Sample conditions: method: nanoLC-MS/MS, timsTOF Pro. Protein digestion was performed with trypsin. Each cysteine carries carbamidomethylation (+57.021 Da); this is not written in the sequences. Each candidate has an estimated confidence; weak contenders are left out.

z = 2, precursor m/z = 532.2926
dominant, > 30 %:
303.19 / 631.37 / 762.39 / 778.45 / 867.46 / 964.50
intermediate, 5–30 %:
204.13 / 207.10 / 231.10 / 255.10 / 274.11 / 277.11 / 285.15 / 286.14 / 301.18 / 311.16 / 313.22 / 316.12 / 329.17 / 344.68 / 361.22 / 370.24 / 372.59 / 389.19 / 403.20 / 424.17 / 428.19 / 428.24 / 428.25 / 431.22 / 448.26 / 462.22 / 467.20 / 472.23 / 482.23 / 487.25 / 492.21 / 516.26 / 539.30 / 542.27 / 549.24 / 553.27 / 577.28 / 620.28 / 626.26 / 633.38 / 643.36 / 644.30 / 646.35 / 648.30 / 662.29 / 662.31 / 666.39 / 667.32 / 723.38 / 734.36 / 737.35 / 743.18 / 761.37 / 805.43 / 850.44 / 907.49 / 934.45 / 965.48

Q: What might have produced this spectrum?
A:
#1 VGEFSGALVGK - 99%

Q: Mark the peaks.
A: 631.37 y7 | 778.45 y8 +F | 907.49 y9 +E | 964.50 y10 +G | 286.14 b3 +VGE | 648.30 b7 | 761.37 b8 +L

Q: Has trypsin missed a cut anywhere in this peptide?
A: Zero.

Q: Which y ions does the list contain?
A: y7, y8, y9 and y10.

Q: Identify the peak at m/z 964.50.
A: For m/z 964.50, the assignment is y10: the last 10 residues (GEFSGALVGK), charge 1+.